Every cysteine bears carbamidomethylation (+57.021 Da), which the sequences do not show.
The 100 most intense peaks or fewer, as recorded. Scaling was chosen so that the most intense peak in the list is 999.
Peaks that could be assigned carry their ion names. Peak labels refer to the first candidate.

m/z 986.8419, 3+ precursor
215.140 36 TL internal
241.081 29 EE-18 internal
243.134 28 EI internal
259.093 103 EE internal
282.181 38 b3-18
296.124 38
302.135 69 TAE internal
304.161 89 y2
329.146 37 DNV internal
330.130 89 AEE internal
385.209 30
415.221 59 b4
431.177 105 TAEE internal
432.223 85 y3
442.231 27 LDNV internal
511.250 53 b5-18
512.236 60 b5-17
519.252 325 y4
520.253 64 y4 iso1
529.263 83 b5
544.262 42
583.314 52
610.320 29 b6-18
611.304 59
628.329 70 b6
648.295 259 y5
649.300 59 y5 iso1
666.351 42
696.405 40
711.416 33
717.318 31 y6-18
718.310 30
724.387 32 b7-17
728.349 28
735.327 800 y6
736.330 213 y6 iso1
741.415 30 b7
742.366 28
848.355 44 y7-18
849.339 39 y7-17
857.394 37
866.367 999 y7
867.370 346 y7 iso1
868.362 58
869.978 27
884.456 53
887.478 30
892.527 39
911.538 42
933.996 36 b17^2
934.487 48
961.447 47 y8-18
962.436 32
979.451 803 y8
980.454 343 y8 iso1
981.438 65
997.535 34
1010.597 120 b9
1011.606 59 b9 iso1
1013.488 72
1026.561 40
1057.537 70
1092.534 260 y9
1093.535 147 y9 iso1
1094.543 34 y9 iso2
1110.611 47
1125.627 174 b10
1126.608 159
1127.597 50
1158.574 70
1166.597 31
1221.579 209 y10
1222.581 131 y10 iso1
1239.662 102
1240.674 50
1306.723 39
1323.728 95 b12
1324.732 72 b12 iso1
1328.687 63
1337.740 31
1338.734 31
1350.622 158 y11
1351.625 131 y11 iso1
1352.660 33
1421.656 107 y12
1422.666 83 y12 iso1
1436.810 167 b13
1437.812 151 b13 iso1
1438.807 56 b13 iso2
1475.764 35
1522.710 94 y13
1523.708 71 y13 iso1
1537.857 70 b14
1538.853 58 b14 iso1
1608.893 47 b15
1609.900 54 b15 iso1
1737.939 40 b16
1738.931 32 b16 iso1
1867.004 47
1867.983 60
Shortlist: {"VSLDNVLLRDPTLTAEEILMSESQER": "secure"}
Molecular formula: C125H212N34O46S
Monoisotopic mass: 2957.5016 Da
Mass error: +0.8 ppm
Matched intensity: 81%
Bond coverage: 19 of 25
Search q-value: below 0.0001
Protein match: Phosphoribosylformylglycinamidine synthase subunit PurL (purL, A0AAJ5VBL7)
Position in protein: 313-338
Neutral mass: 2957.504 Da
Stretches of unproven order: V1-D4, L8-R9, P11-T12, E25-R26

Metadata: Species sampled: Microbacterium sp. Sample conditions: strain: HG3. The proteins were cleaved with trypsin. Source instrument: Q Exactive HF.